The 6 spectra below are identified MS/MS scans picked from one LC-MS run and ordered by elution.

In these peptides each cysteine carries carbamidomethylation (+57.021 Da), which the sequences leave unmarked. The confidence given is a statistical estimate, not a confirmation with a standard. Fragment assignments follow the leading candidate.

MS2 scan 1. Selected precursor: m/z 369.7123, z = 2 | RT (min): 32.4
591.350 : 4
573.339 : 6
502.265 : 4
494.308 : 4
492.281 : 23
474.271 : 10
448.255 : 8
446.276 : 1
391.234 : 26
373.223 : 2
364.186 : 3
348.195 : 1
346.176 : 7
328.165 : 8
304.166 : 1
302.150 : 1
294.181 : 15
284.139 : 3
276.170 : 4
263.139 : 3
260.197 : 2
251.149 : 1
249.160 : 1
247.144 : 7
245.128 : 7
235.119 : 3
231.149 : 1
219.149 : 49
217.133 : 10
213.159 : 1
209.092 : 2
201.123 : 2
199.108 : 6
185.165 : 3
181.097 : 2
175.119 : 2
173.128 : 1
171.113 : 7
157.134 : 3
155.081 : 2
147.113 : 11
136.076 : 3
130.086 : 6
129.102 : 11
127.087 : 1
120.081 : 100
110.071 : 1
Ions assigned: 147.11 -> y1, 294.18 -> y2, 391.23 -> y3, 492.28 -> y4, 591.35 -> y5, 247.14 -> b2, 348.20 -> b3, 129.10 -> y1-H2O, 130.09 -> y1-NH3, 276.17 -> y2-H2O, 373.22 -> y3-H2O, 474.27 -> y4-H2O, 573.34 -> y5-H2O, 219.15 -> a2, 171.11 -> int(TP-CO), 173.13 -> int(VT-CO), 181.10 -> int(TP-H2O), 199.11 -> int(TP), 201.12 -> int(VT), 217.13 -> int(PF-CO), 245.13 -> int(PF), 328.17 -> int(TPF-H2O), 346.18 -> int(TPF), 120.08 -> imm F
Interpretation: FVTPFK [0.98]
Formula: C38H55N7O8 | Matched intensity: 86%

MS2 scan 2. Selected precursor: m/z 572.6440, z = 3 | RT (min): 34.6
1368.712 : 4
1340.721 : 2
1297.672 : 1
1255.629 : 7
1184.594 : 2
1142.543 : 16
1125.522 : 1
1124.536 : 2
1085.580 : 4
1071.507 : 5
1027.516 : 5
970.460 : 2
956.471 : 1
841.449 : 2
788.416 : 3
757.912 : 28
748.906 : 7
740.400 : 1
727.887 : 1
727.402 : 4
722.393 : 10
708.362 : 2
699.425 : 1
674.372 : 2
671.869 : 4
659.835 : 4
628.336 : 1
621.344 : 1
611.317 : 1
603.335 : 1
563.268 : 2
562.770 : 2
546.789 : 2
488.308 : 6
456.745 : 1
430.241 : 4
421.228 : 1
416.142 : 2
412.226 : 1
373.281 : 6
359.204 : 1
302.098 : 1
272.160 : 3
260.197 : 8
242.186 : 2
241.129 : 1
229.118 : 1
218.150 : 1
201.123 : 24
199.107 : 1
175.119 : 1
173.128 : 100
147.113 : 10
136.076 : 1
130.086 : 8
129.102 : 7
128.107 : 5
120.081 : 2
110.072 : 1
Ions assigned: 147.11 -> y1, 260.20 -> y2, 373.28 -> y3, 488.31 -> y4, 603.34 -> y5, 674.37 -> y6, 788.42 -> y7, 1085.58 -> y10, 621.34 -> y11++, 671.87 -> y12++, 722.39 -> y13++, 757.91 -> y14++, 201.12 -> b2, 272.16 -> b3, 727.40 -> b7, 129.10 -> y1-H2O, 130.09 -> y1-NH3, 242.19 -> y2-H2O, 748.91 -> y14-H2O++, 173.13 -> a2, 199.11 -> int(PT), 229.12 -> int(DL), 302.10 -> int(ADD), 359.20 -> int(TTR), 416.14 -> int(NADD), 430.24 -> int(ATTR)
Interpretation: SLATTRPTVNADDLLK with an M+1 precursor [0.90]
Formula: C73H127N21O26 | Matched intensity: 74%

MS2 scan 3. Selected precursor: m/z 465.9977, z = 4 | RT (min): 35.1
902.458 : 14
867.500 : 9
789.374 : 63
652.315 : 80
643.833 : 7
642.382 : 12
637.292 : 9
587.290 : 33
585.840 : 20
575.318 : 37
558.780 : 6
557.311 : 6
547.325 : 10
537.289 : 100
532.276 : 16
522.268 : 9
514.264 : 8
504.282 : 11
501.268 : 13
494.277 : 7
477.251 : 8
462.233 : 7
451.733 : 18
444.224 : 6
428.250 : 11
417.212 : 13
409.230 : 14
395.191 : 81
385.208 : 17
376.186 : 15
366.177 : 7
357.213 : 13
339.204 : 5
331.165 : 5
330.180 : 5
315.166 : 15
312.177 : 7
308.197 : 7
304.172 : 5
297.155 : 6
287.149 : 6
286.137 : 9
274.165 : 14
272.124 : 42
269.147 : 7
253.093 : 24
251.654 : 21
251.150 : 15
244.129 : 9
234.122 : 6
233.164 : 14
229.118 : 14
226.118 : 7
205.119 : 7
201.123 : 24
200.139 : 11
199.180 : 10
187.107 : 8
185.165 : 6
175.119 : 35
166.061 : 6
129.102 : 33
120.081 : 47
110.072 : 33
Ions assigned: 175.12 -> y1, 312.18 -> y2, 409.23 -> y3, 205.12 -> y3++, 537.29 -> y5, 269.15 -> y5++, 652.32 -> y6, 789.37 -> y7, 395.19 -> y7++, 902.46 -> y8, 451.73 -> y8++, 501.27 -> y9++, 558.78 -> y10++, 587.29 -> y11++, 643.83 -> y12++, 200.14 -> b2, 315.17 -> b3, 428.25 -> b4, 575.32 -> b5, 297.16 -> b3-H2O, 557.31 -> b5-H2O, 547.33 -> a5, 201.12 -> int(DL-CO), 226.12 -> int(AGP), 229.12 -> int(DL), 244.13 -> int(KD), 251.15 -> int(IH), 253.09 -> int(HN(+0.98)), 272.12 -> int(GDV), 286.14 -> int(IGD), 357.21 -> int(KDL), 366.18 -> int(IHN(+0.98)), 376.19 -> int(DLF), 385.21 -> int(IGDV), 504.28 -> int(KDLF), 110.07 -> imm H, 120.08 -> imm F
Interpretation: AKDLFIGDVIHN(+0.98)AGPHR [0.99]
Formula: C83H129N25O24 | Matched intensity: 76%

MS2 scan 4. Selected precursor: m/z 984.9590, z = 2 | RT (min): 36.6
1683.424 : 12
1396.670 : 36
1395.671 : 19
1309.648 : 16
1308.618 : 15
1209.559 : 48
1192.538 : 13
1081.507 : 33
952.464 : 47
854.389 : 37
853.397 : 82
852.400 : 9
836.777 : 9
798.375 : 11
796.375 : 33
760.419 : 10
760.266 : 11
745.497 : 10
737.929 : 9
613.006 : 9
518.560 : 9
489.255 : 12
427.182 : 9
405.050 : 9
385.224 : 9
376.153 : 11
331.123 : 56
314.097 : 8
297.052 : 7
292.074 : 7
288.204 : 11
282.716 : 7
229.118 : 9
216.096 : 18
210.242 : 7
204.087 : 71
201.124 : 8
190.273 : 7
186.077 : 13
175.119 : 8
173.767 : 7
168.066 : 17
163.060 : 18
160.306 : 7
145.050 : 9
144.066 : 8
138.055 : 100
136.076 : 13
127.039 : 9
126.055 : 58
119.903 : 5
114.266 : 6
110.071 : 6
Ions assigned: 175.12 -> y1, 489.26 -> y3, 796.38 -> y6, 853.40 -> y7, 952.46 -> y8, 1081.51 -> y9, 1209.56 -> y10, 1308.62 -> y11, 1395.67 -> y12, 216.10 -> b2, 331.12 -> b3, 1192.54 -> y10-NH3, 314.10 -> b3-NH3, 427.18 -> b4-NH3, 201.12 -> int(DL-CO), 229.12 -> int(DL), 136.08 -> imm Y, 1396.67 -> y12 iso1
Interpretation: SQDLESVQEVGGSYWQR with an M+1 precursor [0.90]
Formula: C84H126N24O31 | Matched intensity: 45%

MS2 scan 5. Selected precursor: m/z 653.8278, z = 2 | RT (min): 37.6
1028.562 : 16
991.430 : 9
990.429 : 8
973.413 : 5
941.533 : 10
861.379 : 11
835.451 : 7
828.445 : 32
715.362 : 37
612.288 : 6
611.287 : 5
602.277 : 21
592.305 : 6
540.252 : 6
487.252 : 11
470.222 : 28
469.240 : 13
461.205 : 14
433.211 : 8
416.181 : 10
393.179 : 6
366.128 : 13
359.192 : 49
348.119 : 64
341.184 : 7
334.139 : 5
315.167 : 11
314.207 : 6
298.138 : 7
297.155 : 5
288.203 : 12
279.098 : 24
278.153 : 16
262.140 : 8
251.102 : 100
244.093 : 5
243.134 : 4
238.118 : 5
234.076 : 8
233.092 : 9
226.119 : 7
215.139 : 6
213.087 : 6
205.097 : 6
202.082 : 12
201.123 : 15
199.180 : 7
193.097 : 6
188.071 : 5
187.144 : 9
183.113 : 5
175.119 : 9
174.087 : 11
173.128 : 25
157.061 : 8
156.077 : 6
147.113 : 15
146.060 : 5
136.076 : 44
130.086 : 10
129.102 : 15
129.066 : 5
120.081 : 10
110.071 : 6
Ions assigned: 147.11 -> y1, 262.14 -> y2, 359.19 -> y3, 487.25 -> y4, 602.28 -> y5, 715.36 -> y6, 828.45 -> y7, 941.53 -> y8, 1028.56 -> y9, 279.10 -> b2, 366.13 -> b3, 129.10 -> y1-H2O, 130.09 -> y1-NH3, 341.18 -> y3-H2O, 469.24 -> y4-H2O, 470.22 -> y4-NH3, 348.12 -> b3-H2O, 461.21 -> b4-H2O, 251.10 -> a2, 173.13 -> int(SL-CO), 183.11 -> int(SL-H2O), 201.12 -> int(SL), 213.09 -> int(PD), 226.12 -> int(QP), 244.09 -> int(DQ), 314.21 -> int(SLL), 136.08 -> imm Y
Interpretation: N(+0.98)YSLLIDQPDK [0.99]
Formula: C58H91N13O21 | Matched intensity: 68%

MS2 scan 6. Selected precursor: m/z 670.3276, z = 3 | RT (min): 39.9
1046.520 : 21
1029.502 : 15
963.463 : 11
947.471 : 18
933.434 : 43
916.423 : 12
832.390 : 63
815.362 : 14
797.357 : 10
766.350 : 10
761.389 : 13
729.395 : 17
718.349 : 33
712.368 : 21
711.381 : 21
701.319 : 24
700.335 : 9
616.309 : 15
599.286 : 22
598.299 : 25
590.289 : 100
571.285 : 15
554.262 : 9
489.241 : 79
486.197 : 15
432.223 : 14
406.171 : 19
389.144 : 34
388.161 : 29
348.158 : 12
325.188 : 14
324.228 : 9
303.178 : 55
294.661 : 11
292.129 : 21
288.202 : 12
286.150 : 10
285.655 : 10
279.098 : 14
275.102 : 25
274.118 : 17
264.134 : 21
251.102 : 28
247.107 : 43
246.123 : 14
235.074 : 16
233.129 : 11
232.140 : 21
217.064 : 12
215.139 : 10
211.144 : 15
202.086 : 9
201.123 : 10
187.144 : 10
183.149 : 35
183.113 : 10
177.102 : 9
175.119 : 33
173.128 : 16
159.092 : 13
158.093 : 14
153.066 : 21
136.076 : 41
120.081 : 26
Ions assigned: 175.12 -> y1, 232.14 -> y2, 303.18 -> y3, 432.22 -> y4, 489.24 -> y5, 590.29 -> y6, 718.35 -> y7, 832.39 -> y8, 933.43 -> y9, 1046.52 -> y10, 292.13 -> b2, 406.17 -> b3, 616.31 -> b5, 729.40 -> b6, 963.46 -> b8, 158.09 -> y1-NH3, 286.15 -> y3-NH3, 700.34 -> y7-H2O, 701.32 -> y7-NH3, 815.36 -> y8-NH3, 1029.50 -> y10-NH3, 274.12 -> b2-H2O, 275.10 -> b2-NH3, 388.16 -> b3-H2O, 389.14 -> b3-NH3, 486.20 -> b4-NH3, 598.30 -> b5-H2O, 599.29 -> b5-NH3, 711.38 -> b6-H2O, 712.37 -> b6-NH3, 264.13 -> a2, 173.13 -> int(LS-CO), 183.11 -> int(LS-H2O), 183.15 -> int(PI-CO), 187.14 -> int(LT-CO), 201.12 -> int(LS), 211.14 -> int(PI), 215.14 -> int(LT), 217.06 -> int(SM(+15.99)-H2O), 235.07 -> int(SM(+15.99)), 324.23 -> int(PIL), 325.19 -> int(NPI), 348.16 -> int(LSM(+15.99)), 136.08 -> imm Y
Interpretation: QYNPILSM(+15.99)LTNQTGEAGR [0.99]
Formula: C84H137N25O30S | Matched intensity: 77%

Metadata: The biological source of the sample is Homo sapiens. Digested with trypsin. Fragmentation was done with HCD.